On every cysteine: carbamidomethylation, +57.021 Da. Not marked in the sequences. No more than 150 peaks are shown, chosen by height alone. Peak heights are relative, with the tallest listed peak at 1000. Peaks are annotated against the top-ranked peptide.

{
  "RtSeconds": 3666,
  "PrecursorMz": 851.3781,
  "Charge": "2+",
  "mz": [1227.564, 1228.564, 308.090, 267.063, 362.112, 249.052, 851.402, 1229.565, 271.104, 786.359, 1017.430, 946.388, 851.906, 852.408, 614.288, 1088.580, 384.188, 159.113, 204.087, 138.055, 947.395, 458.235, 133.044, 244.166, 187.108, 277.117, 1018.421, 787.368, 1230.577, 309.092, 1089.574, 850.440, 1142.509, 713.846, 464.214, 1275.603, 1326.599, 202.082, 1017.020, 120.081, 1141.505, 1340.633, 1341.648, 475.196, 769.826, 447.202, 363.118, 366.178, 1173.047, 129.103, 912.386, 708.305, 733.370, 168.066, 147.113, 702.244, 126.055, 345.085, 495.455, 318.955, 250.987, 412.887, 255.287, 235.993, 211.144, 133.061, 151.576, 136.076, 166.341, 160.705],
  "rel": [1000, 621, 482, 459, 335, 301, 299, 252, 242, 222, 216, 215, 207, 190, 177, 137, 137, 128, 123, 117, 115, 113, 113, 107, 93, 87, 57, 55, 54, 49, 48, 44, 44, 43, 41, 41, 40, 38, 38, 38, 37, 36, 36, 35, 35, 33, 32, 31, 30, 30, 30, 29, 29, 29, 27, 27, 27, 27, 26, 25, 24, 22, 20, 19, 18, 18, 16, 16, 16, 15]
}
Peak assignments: 1227.564: y11 | 1228.564: y11 13C | 362.112: b3 | 1229.565: y11 13C2 | 786.359: y7 | 1017.430: y9 | 946.388: y8 | 614.288: y11^2 | 947.395: y8 13C | 458.235: y4 | 133.044: immonium C(cam) | 787.368: y7 13C | 1230.577: y11 13C3 | 202.082: b2 | 1340.633: y12 | 1341.648: y12 13C | 475.196: b4 | 447.202: a4 | 363.118: b3 13C | 345.085: b3-17 | 211.144: internal LP
Possible identities:
1. SNCLPIACPACPEGR (prob. 99%)
Modified residues: only the fixed ones
Mass error: -1.0 ppm
Explained intensity: 47%
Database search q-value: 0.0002
Protein: Hemolectin, putative (IscW_ISCW001097, B7P6X9)
Residues: 1629-1643
Measured neutral mass: 1700.742 Da

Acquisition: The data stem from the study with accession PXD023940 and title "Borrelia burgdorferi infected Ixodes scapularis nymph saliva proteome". The study identifies saliva proteins secreted by Ixodes scapularis nymph ticks, uninfected or infected with Borrelia burgdorferi, to find candidates linked to Lyme disease transmission. Saliva was collected non-invasively from unfed nymphs, from nymphs fed on rabbits every 12 h through 72 h, and from replete-fed nymphs. Each time point was analysed by LC-MS/MS in triplicate. The sample: organism: Ixodes scapularis; material: saliva. Enzymatic digestion was performed using trypsin. Instrument = Q Exactive.